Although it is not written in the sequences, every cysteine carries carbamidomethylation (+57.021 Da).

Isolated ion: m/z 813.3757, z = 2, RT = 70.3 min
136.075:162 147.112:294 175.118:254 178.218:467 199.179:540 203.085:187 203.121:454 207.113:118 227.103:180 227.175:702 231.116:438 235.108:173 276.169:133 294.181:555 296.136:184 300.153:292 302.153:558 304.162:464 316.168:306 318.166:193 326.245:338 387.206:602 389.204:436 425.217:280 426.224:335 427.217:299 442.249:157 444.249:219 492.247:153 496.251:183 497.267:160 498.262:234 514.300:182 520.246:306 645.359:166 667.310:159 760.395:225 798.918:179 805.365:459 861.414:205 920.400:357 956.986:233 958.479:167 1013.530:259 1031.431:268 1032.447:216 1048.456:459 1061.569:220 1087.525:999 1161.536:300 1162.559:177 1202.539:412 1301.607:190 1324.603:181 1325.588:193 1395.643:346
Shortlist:
* MVAYLQDSALDDER - 99%
Calculated monoisotopic mass: 1624.7403 Da; Error: -2.1 ppm; Matched intensity: 30%; Bond coverage: 8 of 13; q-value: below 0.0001; From protein: GRB10-interacting GYF protein 2 (GIGYF2, Q6Y7W6); Protein positions: 498-511; Taxon: Homo sapiens; Neutral mass: 1624.737 Da
Fragment assignments: 302.153 = b3; 304.162 = y2; 805.365 = y7; 1048.456 = y9; 203.121 = a2; 231.116 = b2; 920.400 = y8; 1395.643 = y12; 1161.536 = y10; 300.153 = ALD internal; 1031.431 = y9-17; 175.118 = y1; 1324.603 = y11; 136.075 = immonium Y

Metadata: The sample was taken from Homo sapiens. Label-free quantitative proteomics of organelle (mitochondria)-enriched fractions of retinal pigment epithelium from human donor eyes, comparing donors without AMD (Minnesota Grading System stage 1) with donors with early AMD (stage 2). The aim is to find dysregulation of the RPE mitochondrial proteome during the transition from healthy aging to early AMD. The sample: material: retinal pigment epithelium, organelle-enriched fraction; clinical group: early AMD (Minnesota Grading System stage 2). Proteins were proteolysed with trypsin. Measurements were performed with Orbitrap Fusion Lumos as the instrument.